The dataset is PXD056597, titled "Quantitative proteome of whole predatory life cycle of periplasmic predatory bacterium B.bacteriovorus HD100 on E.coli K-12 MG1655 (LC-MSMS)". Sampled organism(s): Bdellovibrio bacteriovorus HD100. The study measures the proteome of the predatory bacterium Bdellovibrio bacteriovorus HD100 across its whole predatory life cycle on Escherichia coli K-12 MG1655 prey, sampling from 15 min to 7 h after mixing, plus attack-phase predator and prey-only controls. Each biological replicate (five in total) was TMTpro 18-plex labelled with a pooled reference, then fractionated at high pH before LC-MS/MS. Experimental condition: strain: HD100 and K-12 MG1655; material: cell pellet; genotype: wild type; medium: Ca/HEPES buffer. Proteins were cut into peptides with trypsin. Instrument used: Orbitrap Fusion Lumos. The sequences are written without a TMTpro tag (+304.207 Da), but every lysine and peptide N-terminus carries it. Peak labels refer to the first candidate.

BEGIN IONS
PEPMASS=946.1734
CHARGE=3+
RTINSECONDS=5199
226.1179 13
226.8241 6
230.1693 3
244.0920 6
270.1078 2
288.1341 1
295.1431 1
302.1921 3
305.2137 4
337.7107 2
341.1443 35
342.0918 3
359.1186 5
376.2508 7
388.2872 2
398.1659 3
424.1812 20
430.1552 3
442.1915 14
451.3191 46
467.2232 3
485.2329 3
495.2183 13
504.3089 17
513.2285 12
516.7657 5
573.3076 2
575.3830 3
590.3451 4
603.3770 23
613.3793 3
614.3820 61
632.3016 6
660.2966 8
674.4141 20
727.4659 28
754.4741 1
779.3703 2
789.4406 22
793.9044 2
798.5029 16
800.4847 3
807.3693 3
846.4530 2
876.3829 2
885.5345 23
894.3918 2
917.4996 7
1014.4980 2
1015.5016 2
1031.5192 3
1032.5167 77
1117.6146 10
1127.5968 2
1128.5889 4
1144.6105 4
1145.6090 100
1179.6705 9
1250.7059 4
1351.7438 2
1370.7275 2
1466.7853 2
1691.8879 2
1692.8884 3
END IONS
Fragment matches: 451.3191 (y(1) +K) | 614.3820 (y(2) +Y) | 727.4659 (y(3) +L) | 798.5029 (y(4) +A) | 885.5345 (y(5) +S) | 1179.6705 (y(7) +FF) | 590.3451 (y(7)^2) | 1250.7059 (y(8) +A) | 1351.7438 (y(9) +T) | 1466.7853 (y(10) +D) | 1691.8879 (y(12) +PQ) | 846.4530 (y(12)^2) | 376.2508 (b(1) +A) | 504.3089 (b(2) +Q) | 603.3770 (b(3) +V) | 674.4141 (b(4) +A) | 789.4406 (b(5) +D) | 917.4996 (b(6) +Q) | 1032.5167 (b(7) +D) | 1145.6090 (b(8) +I) | 1370.7275 (b(10) +PQ) | 1015.5016 (b(7)-NH3) | 1127.5968 (b(8)-H2O) | 1128.5889 (b(8)-NH3) | 575.3830 (a(3)) | 1117.6146 (a(8)) | 226.1179 (internal-PQ) | 244.0920 (internal-DQ) | 295.1431 (internal-FF) | 341.1443 (internal-PQD) | 359.1186 (internal-DQD) | 430.1552 (internal-ADQD) | 442.1915 (internal-PQDT) | 513.2285 (internal-PQDTA) | 660.2966 (internal-PQDTAF) | 305.2137 (intact tag) | 1692.8884 (y(12)+i)
Best candidate: AQVADQDIPQDTAFFSALYK [near certain]
Modifications: only the fixed ones
Calculated monoisotopic mass: 2835.4940 Da
Matched intensity: 85%
Cleavages seen: 17 of 19
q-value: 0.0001